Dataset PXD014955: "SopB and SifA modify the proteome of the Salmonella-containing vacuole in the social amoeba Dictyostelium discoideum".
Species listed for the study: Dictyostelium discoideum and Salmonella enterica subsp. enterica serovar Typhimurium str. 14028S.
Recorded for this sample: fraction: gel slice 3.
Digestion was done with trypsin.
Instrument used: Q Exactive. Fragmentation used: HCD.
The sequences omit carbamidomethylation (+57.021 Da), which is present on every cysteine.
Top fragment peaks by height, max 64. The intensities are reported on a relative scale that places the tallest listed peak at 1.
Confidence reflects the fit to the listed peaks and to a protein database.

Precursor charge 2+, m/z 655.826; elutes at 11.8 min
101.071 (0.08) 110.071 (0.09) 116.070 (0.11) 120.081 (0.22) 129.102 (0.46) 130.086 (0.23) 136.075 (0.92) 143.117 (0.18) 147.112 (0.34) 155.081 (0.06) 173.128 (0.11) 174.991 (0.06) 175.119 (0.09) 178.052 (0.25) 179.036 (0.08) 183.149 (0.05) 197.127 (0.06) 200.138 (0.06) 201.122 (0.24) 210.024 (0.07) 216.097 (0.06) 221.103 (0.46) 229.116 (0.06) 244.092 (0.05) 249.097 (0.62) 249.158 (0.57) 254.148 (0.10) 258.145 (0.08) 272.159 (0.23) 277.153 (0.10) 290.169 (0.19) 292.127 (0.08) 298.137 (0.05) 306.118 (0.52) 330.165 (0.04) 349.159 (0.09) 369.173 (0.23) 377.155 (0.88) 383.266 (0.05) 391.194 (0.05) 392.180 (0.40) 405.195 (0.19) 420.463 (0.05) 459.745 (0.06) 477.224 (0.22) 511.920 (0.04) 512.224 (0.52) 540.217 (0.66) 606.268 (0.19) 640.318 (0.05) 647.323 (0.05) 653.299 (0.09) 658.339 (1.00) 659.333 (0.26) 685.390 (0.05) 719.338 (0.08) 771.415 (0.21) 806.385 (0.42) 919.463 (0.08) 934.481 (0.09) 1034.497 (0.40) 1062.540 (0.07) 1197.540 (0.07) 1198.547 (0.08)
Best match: IYDISIESQDK
Estimated probability: 99%
Could also be: none found
Modified residues: none | Formula: C57H91N13O22 | Theoretical neutral mass: 1309.6402 Da | Share of listed intensity explained: 34% | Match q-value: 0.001 | Measured neutral mass: 1309.637 Da | Order not fixed by the main ion series: S5-I6, S8-D10
Peak assignments: Imm-Q = 101.071 | y1-H2O = 129.102 | y1-NH3 = 130.086 | Imm-Y = 136.075 | y1 = 147.112 | a2 = 249.158 | b2 = 277.153 | int. SIE = 330.165 | b3 = 392.180 | y4 = 477.224 | y5 = 606.268 | parent-NH3^2+ = 647.323 | y7 = 806.385 | y8 = 919.463 | y9 = 1034.497 | y10 = 1197.540 | y10 M+1 = 1198.547